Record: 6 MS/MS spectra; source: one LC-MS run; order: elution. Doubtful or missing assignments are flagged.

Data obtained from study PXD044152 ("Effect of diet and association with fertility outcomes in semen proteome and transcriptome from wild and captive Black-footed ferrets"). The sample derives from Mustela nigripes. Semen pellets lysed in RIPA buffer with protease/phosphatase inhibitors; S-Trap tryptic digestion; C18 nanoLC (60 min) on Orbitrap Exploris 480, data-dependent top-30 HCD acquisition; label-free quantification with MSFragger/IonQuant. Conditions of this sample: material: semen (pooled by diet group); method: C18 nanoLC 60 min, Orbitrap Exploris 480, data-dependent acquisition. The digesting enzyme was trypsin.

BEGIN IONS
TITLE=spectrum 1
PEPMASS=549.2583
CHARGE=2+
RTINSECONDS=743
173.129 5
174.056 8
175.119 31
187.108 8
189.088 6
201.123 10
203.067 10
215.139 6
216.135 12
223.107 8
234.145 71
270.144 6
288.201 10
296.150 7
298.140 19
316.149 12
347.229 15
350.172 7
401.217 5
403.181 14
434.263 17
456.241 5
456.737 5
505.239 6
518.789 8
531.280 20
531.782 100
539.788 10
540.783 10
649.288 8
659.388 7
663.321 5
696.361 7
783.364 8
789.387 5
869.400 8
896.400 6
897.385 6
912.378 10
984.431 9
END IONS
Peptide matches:
* LSTFEETN(+0.98)R (prob. 65%)
Peak identities: y1 175.119 | y5 649.288 | y7 897.385 | y8 984.431 | b2 201.123 | a2 173.129

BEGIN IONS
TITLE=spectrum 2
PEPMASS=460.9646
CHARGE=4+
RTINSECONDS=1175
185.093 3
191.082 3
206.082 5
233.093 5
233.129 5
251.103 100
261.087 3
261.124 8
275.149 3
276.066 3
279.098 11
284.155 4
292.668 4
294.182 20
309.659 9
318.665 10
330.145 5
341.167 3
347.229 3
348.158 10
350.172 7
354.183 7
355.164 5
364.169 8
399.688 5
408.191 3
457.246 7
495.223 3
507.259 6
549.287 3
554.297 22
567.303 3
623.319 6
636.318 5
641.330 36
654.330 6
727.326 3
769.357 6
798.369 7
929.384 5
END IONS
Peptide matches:
* RHTATC(+57.02)ALC(+57.02)DFC(+57.02)SLK at M+1 (prob. 99%)
Calculated monoisotopic mass: 1838.8226 Da
Backbone bonds with an ion: 8 of 14
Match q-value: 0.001
Residues whose order the peaks leave open: R1-T5, S13-K15
Peak identities: y3 347.229 | y4 507.259 | y5 654.330 | y6 769.357 | y7 929.384 | b5 567.303 | b5^2+ 284.155 | b6 727.326 | b6^2+ 364.169 | b7 798.369 | b7^2+ 399.688 | y5-H2O 636.318 | y5-H2O^2+ 318.665 | b5-H2O 549.287 | b5-H2O^2+ 275.149 | b6-H2O^2+ 355.164

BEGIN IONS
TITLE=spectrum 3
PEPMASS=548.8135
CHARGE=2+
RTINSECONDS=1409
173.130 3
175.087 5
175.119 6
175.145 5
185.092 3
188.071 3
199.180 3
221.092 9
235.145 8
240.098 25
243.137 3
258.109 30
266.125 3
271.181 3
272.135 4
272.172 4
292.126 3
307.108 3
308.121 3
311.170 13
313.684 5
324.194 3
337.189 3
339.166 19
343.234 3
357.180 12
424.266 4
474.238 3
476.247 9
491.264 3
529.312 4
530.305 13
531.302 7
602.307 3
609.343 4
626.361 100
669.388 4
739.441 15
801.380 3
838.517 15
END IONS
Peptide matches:
* EQVIPGLSPR at M+1 (prob. 99%)
Calculated monoisotopic mass: 1094.6084 Da
Backbone bonds with an ion: 6 of 9
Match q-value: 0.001
Residues whose order the peaks leave open: E1-Q2, G6-S8
Peak identities: y1 175.119 | y2 272.172 | y5 529.312 | y6 626.361 | y6^2+ 313.684 | y7 739.441 | y8 838.517 | b2 258.109 | b3 357.180 | y6-NH3 609.343 | b2-H2O 240.098 | b3-H2O 339.166 | internal SP 185.092

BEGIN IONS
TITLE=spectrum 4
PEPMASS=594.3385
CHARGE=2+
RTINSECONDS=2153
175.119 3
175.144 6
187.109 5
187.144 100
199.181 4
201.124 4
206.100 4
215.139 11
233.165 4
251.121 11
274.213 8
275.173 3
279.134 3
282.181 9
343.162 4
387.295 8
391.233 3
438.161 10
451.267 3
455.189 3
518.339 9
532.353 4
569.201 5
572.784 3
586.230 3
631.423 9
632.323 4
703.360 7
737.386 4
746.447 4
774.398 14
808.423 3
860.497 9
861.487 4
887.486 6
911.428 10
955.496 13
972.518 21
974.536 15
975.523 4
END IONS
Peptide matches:
* VSLLAAVDEAAK at M+1 (prob. 90%)
Calculated monoisotopic mass: 1185.6605 Da
Backbone bonds with an ion: 5 of 11
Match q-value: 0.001
Residues whose order the peaks leave open: V1-S2, V7-K12
Peak identities: y6 632.323 | y7 703.360 | y8 774.398 | y9 887.486 | b2 187.109 | y2-NH3 201.124 | b3-H2O 282.181

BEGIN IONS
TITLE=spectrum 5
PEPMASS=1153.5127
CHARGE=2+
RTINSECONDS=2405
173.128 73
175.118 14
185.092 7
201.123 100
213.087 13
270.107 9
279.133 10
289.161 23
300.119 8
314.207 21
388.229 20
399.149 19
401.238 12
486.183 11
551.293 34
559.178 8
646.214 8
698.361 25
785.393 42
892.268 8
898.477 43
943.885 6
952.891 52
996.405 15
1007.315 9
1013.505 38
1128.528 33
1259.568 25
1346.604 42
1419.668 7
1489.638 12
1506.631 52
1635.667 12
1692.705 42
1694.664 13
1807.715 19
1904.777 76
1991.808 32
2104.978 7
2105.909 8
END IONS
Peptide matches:
* TVISPDGEC(+57.02)SMDDLSFYVNR at M+1 (prob. 99%)
Calculated monoisotopic mass: 2304.0038 Da
Backbone bonds with an ion: 18 of 19
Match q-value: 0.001
Residues whose order the peaks leave open: T1-V2
Peak identities: y1 175.118 | y2 289.161 | y3 388.229 | y4 551.293 | y5 698.361 | y6 785.393 | y7 898.477 | y8 1013.505 | y9 1128.528 | y10 1259.568 | y11 1346.604 | y12 1506.631 | y13 1635.667 | y14 1692.705 | y15 1807.715 | y16 1904.777 | y16^2+ 952.891 | y17 1991.808 | y17^2+ 996.405 | b2 201.123 | b3 314.207 | b4 401.238 | y16-H2O^2+ 943.885 | a2 173.128 | internal SP 185.092 | internal PD 213.087 | internal PDG 270.107 | internal SPD 300.119 | internal PDGE 399.149 | internal PDGEC(+57.02) 559.178 | internal PDGEC(+57.02)S 646.214

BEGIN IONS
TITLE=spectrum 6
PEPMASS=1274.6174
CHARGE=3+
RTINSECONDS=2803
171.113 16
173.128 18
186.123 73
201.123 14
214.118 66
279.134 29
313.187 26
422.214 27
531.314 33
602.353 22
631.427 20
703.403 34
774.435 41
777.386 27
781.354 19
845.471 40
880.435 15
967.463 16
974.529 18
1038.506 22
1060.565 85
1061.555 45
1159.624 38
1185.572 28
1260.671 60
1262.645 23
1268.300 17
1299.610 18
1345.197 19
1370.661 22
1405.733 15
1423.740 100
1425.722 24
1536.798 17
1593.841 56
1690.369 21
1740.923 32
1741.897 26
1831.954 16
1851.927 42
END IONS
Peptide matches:
* GVHQPFDVSAFNASYSDSGLFGIYTVSQAATAGDVIK at M+2 (prob. 98%)
Calculated monoisotopic mass: 3818.8428 Da
Backbone bonds with an ion: 20 of 36
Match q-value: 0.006
Residues whose order the peaks leave open: G1-Q4, P5-D7, S14-L20, S27-Q28, G33-K37
Peak identities: y5 531.314 | y6 602.353 | y7 703.403 | y8 774.435 | y9 845.471 | y11 1060.565 | y12 1159.624 | y13 1260.671 | y14 1423.740 | y15 1536.798 | y16 1593.841 | y17 1740.923 | b4 422.214 | b7 781.354 | b8 880.435 | b9 967.463 | b10 1038.506 | b11 1185.572 | b12 1299.610 | b13 1370.661 | y14-H2O 1405.733 | p-NH3^3+ 1268.300 | internal GL 171.113 | internal TV-CO 173.128 | internal TV 201.123